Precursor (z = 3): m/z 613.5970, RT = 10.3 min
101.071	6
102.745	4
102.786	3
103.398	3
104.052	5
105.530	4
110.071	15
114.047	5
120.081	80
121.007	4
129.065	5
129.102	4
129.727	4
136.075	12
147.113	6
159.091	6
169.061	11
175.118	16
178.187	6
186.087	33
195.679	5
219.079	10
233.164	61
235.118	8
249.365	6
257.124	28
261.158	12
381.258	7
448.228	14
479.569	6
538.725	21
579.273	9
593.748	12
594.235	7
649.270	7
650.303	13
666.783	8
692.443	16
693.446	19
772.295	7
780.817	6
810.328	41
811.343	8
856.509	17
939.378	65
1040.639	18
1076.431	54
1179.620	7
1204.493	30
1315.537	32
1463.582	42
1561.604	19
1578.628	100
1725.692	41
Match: LFDMQQHEC[Carbamidomethyl]AMSWR
How sure: 99%
Not ruled out: nothing close
Modified residues: carbamidomethylation on C9
Chemical formula: C78H115N23O23S3
Bond coverage: 12 of 13
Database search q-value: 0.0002
Neutral mass: 1837.769 Da
Stretches of unproven order: S12-W13
Assignments:
mz,ion
101.071,immonium Q
104.052,immonium M
110.071,immonium H
120.081,immonium F
159.091,immonium W
175.118,y1
219.079,int(MS)
233.164,a2
257.124,int(QQ)
261.158,b2
448.228,y3
538.725,y8²⁺
579.273,y4
593.748,y9-H2O²⁺
594.235,y9-NH3²⁺
650.303,y5
666.783,y10²⁺
780.817,y12-H2O²⁺
810.328,y6
939.378,y7
1076.431,y8
1204.493,y9
1315.537,y10-NH3
1463.582,y11
1561.604,y12-NH3
1578.628,y12
1725.692,y13

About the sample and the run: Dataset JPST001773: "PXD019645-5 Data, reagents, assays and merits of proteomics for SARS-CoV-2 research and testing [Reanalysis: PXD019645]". Proteins were cut into peptides with trypsin. Recorded on Orbitrap Fusion Lumos.